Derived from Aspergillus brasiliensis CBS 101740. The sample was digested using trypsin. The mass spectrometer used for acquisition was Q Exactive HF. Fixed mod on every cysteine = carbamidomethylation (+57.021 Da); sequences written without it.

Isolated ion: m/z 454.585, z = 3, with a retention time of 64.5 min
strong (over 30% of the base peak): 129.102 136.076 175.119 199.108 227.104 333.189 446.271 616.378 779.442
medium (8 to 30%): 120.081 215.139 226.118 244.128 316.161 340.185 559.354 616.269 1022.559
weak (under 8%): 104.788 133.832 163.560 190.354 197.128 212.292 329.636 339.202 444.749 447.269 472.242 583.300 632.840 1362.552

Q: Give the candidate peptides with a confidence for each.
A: PELDKYGIISAR (99%)

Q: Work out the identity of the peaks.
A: imm. Y = 136.076, y1 = 175.119, a2 = 199.108, b2 = 227.104, int DK = 244.128, y3-NH3 = 316.161, y3 = 333.189, b3 = 340.185, y4 = 446.271, y5 = 559.354, b5 = 583.300, y6 = 616.378, y11 2+ = 632.840, y7 = 779.442, y9 = 1022.559

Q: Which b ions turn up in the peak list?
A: b2, b3 and b5.

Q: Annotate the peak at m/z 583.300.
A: The peak at m/z 583.300 is the ion b5, which here means the first 5 residues (PELDK), charge 1+.

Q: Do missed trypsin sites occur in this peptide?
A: After K5; 1 in total.

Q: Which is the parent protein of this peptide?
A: Phosphatidylserine decarboxylase (ASPBRDRAFT_49221, A0A1L9U396), residues 35 to 46.